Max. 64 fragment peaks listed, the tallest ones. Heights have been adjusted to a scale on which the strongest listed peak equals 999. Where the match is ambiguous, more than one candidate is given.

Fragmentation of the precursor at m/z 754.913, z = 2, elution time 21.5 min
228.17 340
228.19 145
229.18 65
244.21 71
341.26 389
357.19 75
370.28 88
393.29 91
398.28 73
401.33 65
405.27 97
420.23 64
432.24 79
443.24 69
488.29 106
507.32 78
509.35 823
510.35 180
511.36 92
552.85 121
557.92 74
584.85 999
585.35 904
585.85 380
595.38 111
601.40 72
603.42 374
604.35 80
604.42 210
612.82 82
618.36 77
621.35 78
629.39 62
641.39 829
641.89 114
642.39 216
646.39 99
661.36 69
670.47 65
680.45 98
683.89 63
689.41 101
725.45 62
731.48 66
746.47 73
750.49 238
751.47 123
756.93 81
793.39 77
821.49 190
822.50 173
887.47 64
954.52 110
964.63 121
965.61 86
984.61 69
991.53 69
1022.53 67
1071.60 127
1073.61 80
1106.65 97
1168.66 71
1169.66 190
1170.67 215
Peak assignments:
y10^2	584.85
y11^2	641.39
b3	341.26
y5	603.42
b2	228.17
y6	750.49
y7	821.49
y9	1071.60
y6 iso1	751.47
y4-18	488.29
y12-18^2	689.41
y3	393.29
y5 iso1	604.35
b5-18	507.32
y10	1168.66
y8	984.61
a7	731.48
b6-18	670.47
b4-18	420.23
Suggested sequence: LNLPSYAM(ox)PLFVK - very high, 99%
Modified residues: oxidation on M8 | Formula: C72H113N15O18S | Theoretical neutral mass: 1507.8109 Da | Cleavages seen: 8 of 12 | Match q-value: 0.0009 | Measured neutral mass: 1507.811 Da | Order not shown by the fragments: L1-N2, P9-L10, F11-K13

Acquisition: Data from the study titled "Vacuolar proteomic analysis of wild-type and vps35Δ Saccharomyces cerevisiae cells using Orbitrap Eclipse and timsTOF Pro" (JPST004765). In terms of species, the sample is from Saccharomyces cerevisiae. Label-free proteomics of vacuoles isolated from wild-type and vps35Δ (retromer-deficient) Saccharomyces cerevisiae BY4741 cells harvested at stationary phase. The aim is to identify retromer cargoes that accumulate on vacuoles when retromer fails and that promote vacuolar membrane curvature linked to lipid droplet degradation. The sample: strain: BY4741; material: isolated vacuoles; genotype: wild type; time: stationary phase. The proteins had been digested by trypsin. Fragment tolerance: 0.5 m/z.